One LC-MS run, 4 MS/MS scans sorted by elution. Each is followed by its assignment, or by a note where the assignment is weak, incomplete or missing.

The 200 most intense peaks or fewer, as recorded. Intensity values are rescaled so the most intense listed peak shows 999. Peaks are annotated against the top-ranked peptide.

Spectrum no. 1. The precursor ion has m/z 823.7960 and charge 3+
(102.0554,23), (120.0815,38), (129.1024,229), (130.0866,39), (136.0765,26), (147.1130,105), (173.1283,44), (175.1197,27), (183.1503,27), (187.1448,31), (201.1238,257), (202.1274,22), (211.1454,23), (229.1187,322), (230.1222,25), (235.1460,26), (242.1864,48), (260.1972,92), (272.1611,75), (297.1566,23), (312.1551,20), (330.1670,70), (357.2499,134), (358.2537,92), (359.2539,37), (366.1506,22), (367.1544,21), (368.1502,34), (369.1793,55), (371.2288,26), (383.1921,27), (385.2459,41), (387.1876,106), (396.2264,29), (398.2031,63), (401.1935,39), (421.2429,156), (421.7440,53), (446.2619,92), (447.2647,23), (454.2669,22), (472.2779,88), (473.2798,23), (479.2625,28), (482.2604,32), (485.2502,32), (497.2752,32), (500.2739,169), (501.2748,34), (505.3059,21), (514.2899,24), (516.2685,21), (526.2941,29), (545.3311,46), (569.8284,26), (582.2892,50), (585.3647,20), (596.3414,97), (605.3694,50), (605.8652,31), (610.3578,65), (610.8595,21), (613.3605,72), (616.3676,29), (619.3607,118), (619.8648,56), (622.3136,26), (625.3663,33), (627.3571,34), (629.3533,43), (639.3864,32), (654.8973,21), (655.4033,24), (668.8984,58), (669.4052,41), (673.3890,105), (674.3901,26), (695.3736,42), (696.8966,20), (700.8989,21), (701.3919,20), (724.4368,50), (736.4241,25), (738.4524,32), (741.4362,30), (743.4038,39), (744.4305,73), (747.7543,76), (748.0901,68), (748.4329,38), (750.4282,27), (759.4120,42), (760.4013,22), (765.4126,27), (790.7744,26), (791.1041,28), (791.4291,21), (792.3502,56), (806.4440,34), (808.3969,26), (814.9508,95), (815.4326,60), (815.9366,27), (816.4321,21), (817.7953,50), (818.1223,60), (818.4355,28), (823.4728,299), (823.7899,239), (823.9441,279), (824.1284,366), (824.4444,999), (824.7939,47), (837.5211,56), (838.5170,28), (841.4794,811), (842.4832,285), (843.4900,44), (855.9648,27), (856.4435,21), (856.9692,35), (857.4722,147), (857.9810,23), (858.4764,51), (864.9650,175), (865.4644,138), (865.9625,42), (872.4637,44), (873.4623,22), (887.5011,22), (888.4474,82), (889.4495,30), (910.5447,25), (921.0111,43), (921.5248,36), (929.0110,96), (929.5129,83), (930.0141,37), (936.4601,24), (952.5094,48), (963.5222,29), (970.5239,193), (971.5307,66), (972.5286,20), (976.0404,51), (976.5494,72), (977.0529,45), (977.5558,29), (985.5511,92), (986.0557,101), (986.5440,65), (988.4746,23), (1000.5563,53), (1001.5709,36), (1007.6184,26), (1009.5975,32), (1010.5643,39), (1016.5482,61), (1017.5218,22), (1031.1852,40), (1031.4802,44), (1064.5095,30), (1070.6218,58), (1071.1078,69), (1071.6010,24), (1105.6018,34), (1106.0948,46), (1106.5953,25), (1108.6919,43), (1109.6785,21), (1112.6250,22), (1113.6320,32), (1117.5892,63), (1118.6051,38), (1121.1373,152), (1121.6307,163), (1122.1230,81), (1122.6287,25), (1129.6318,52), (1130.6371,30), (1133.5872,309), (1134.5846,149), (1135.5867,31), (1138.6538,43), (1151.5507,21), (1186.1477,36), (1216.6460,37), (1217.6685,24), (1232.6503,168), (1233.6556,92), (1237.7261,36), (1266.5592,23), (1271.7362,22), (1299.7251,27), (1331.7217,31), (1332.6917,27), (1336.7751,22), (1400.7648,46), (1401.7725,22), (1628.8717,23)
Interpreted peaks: -
Best candidate: no confident match

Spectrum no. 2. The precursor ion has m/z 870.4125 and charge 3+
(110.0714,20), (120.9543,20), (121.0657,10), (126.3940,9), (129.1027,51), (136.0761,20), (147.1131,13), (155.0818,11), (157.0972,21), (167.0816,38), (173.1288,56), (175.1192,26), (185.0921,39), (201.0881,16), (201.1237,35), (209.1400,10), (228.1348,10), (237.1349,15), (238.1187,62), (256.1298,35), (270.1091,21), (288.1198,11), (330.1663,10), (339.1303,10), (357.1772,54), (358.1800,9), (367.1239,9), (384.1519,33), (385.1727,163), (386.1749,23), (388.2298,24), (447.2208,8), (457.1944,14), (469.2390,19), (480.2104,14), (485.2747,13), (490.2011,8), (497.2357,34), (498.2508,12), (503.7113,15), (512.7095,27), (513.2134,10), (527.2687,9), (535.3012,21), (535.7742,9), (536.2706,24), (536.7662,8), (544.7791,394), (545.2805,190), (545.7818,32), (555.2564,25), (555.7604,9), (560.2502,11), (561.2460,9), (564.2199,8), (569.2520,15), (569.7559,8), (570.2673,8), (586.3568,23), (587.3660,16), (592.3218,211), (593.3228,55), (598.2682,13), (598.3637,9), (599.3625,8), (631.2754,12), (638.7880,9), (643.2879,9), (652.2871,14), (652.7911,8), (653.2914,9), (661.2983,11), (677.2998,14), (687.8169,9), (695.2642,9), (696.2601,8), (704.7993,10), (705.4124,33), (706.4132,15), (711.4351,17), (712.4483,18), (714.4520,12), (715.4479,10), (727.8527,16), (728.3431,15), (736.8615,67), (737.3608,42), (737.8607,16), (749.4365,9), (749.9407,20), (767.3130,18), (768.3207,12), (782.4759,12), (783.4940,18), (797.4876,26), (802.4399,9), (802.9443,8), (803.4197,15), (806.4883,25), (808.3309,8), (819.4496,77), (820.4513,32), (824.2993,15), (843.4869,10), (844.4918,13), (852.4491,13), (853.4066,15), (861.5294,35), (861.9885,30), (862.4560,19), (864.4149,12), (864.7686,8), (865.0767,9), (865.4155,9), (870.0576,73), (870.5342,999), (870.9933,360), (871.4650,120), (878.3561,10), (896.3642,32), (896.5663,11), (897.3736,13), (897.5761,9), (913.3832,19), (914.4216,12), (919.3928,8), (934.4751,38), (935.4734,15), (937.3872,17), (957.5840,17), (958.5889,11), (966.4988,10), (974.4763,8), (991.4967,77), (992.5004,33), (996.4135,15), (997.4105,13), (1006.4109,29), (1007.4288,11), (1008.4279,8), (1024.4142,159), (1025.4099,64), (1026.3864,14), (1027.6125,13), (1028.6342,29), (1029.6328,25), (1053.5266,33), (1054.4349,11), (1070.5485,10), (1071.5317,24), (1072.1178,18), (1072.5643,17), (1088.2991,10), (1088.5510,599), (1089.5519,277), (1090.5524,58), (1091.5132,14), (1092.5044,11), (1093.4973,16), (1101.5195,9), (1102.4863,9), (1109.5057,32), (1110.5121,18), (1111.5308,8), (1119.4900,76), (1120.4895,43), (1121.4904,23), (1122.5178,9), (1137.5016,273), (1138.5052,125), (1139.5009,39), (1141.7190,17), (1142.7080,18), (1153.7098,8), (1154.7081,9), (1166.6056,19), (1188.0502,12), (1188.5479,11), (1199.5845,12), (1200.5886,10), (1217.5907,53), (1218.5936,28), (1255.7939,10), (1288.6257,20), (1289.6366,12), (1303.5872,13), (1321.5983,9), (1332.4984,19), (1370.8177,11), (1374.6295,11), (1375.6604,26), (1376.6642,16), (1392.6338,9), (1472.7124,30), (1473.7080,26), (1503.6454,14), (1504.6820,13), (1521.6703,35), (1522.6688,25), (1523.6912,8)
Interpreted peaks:
ion	m/z
y10	1088.5510
y10(2+)	544.7791
y10 13C	1089.5519
b9	1137.5016
y5	592.3218
y10(2+) 13C	545.2805
internal-PSAE	385.1727
b8	1024.4142
b9 13C	1138.5052
y7	819.4496
y9	991.4967
b9-18	1119.4900
y14(2+)	736.8615
b8 13C	1025.4099
internal-PSA-18	238.1187
y10 13C2	1090.5524
a2	173.1288
y5 13C	593.3228
y11	1217.5907
b9-18 13C	1120.4895
y14(2+) 13C	737.3608
b9 13C2	1139.5009
internal-PS	185.0921
internal-PS-18	167.0816
y8	934.4751
b13	1521.6703
b2	201.1237
internal-PSA	256.1298
internal-PGDNI	497.2357
y9 13C	992.5004
y6	705.4124
internal-PGDN	384.1519
a9	1109.5057
y7 13C	820.4513
b7	896.3642
y10(2+) 13C2	545.7818
y14	1472.7124
b8-18	1006.4109
y11 13C	1218.5936
b8(2+)	512.7095
y14 13C	1473.7080
y1	175.1192
y13	1375.6604
b13 13C	1522.6688
y10-17(2+)	536.2706
y10-17	1071.5317
y3	388.2298
b9-18 13C2	1121.4904
internal-PSAE 13C	386.1749
y4	535.3012
internal-PS-28	157.0972
internal-PGD	270.1091
y12	1288.6257
immonium H	110.0714
a9 13C	1110.5121
b6	767.3130
y14-18(2+)	727.8527
internal-AE	201.0881
y13 13C	1376.6642
y14(2+) 13C2	737.8607
b8-18(2+)	503.7113
b9(2+)	569.2520
y8 13C	935.4734
y6 13C	706.4132
y14-17(2+)	728.3431
b11-18(2+)	652.2871
b13-18	1503.6454
b7 13C	897.3736
b11-18	1303.5872
y12 13C	1289.6366
b6 13C	768.3207
y11-18	1199.5845
internal-SAE	288.1198
b9-18(2+)	560.2502
internal-PG	155.0818
b11(2+)	661.2983
internal-NI	228.1348
b3	330.1663
b7-18	878.3561
y10-18	1070.5485
y11-18 13C	1200.5886
b8(2+) 13C	513.2134
b12	1392.6338
b20-18(2+)	1102.4863
b12-18(2+)	687.8169
y10-18(2+)	535.7742
b11-18(2+) 13C2	653.2914
b11	1321.5983
b9(2+) 13C	569.7559
b11-18(2+) 13C	652.7911
y9-17	974.4763
Best candidate: TVEM(ox)H(ox)HEQLPSAEPGDNIGFNVR 30% / TVEM(ox)HH(ox)EQLPSAEPGDNIGFNVR 30% / TVEMH(ox)H(ox)EQLPSAEPGDNIGFNVR 10% / another sequence or form 30%
Same sequence; the site is what is uncertain.

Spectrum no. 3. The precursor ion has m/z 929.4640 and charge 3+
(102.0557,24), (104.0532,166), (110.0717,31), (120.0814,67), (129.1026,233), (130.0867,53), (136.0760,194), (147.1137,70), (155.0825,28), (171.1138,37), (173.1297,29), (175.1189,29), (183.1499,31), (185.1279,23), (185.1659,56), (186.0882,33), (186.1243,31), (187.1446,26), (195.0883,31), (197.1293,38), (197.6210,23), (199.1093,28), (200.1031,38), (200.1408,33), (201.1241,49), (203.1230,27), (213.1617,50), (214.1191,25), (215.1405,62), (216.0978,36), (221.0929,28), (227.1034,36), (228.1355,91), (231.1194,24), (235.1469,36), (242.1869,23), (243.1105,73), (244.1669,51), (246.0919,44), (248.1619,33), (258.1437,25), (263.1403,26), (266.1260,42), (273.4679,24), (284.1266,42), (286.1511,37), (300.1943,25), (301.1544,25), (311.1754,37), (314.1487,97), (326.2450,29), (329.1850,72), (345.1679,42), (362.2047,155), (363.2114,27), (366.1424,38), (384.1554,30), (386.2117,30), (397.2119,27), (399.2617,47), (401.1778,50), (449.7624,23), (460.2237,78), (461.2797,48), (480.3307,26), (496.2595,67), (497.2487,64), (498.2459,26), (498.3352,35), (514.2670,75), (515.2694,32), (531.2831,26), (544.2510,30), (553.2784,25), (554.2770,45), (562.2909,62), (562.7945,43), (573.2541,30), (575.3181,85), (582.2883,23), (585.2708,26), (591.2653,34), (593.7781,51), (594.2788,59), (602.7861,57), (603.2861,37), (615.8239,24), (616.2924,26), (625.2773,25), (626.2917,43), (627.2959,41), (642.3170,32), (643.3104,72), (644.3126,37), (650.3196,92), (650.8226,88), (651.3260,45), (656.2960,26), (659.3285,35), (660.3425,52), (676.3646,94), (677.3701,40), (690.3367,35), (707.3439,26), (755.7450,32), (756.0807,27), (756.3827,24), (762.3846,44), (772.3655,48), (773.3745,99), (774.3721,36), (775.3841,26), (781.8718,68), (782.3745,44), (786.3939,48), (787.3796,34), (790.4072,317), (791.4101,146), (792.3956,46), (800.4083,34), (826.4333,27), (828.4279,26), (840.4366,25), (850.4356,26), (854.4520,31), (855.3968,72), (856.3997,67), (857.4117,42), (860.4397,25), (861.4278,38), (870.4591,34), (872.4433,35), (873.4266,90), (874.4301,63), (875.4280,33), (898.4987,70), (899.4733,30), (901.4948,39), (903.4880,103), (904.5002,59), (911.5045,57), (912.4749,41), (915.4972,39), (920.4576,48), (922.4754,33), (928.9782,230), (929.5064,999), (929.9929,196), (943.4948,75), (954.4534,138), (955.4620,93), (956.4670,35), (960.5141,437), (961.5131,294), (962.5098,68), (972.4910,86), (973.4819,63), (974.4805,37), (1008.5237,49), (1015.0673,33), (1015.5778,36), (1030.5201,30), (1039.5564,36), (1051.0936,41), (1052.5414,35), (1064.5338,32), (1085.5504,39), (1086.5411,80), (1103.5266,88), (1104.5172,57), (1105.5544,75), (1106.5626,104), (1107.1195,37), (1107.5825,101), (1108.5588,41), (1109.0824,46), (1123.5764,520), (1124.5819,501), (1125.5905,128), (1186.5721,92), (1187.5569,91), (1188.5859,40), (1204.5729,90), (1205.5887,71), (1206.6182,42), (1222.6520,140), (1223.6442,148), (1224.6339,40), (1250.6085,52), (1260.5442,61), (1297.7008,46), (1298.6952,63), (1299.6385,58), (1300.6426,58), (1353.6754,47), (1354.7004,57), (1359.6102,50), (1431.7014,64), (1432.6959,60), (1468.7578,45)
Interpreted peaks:
ion	m/z
y10	1123.5764
y10 13C	1124.5819
y9	960.5141
y7	790.4072
y9 13C	961.5131
y1-18	129.1026
immonium Y	136.0760
immonium M	104.0532
y3	362.2047
y7 13C	791.4101
y11	1222.6520
b10-18	954.4534
y10 13C2	1125.5905
y10-17	1106.5626
y8	903.4880
y7-17	773.3745
b4	314.1487
y6	676.3646
b10-18 13C	955.4620
internal-LN	228.1355
b12	1204.5729
b11	1103.5266
y5	575.3181
internal-MTLN	460.2237
y9-17	943.4948
b6	514.2670
y10-18	1105.5544
b3	243.1105
b9-18	855.3968
internal-TLN	329.1850
b7	643.3104
y1	147.1137
y9 13C2	962.5098
b9-18 13C	856.3997
b6-18	496.2595
b14	1431.7014
internal-TL	215.1405
y10(2+)	562.2909
b14 13C	1432.6959
b13-18 13C	1300.6426
b13-18	1299.6385
y1-17	130.0867
b5	401.1778
internal-SL	201.1241
b8	772.3655
y4	461.2797
y12	1353.6754
internal-NM	246.0919
y10(2+) 13C	562.7945
b7-17	626.2917
b7-17 13C	627.2959
y6 13C	677.3701
internal-TL-18	197.1293
internal-GI	171.1138
a4	286.1511
b7 13C	644.3126
internal-TLN-18	311.1754
internal-NT	216.0978
internal-VY-28	235.1469
y7-17 13C	774.3721
y6-17	659.3285
b10-18 13C2	956.4670
internal-NA	186.0882
y2	248.1619
internal-LN-28	200.1408
b6 13C	515.2694
internal-NV-28	186.1243
b5-17	384.1554
internal-SL-28	173.1297
internal-YG	221.0929
y3 13C	363.2114
internal-VM-28	203.1230
internal-TL-28	187.1446
internal-VY	263.1403
internal-NV	214.1191
y10-18(2+)	553.2784
internal-VM	231.1194
immonium E	102.0557
Best candidate: AGNASLEETVMTLNMVYGINTNVNTK with an M+2 precursor 99%
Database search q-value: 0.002; Taxon: Methanococcus maripaludis; Stretches of unproven order: A1-N3, T9-M11, L13-N14

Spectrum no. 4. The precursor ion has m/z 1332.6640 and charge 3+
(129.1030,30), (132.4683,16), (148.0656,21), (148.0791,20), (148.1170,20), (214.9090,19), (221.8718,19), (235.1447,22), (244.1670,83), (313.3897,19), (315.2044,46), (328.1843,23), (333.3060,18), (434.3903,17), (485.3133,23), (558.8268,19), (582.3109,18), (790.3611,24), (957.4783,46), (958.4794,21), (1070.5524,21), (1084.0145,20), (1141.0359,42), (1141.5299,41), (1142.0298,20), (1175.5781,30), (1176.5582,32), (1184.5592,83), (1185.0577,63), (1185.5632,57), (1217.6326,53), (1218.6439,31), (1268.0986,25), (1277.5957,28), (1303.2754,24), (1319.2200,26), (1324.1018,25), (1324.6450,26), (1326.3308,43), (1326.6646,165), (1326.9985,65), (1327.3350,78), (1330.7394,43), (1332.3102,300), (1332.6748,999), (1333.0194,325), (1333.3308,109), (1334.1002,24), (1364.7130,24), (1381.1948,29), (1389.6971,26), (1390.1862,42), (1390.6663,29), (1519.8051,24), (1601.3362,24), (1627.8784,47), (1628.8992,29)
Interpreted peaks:
ion	m/z
prec-17(3+)	1326.6646
y2	244.1670
b20(2+)	1184.5592
prec-17(3+) 13C2	1327.3350
prec-17(3+) 13C	1326.9985
b20(2+) 13C	1185.0577
b20(2+) 13C2	1185.5632
y11	1217.6326
y15	1627.8784
y3	315.2044
y9	957.4783
prec-18(3+)	1326.3308
y12	1330.7394
b19(2+)	1141.0359
b19(2+) 13C	1141.5299
y11 13C	1218.6439
y1-18	129.1030
b24-17(2+)	1381.1948
b23-17(2+)	1324.6450
b24(2+)	1389.6971
b22-17(2+)	1268.0986
y5	485.3133
a2	235.1447
y10	1070.5524
y9 13C	958.4794
b18(2+)	1084.0145
b19(2+) 13C2	1142.0298
Best candidate: YVGETEENLRKIFEEAEENSPSIIFIDEIDAVAPK with an M+1 precursor 90%
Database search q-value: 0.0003; Taxon: Methanococcus maripaludis; Stretches of unproven order: Y1-E18, P21-I23, D27-D30, A31-V32, P34-K35

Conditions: Species listed for the study: Nitratidesulfovibrio vulgaris str. Hildenborough and Methanococcus maripaludis S2. Enzymatic digestion was performed using trypsin. Setup: Orbitrap Exploris 480, HCD.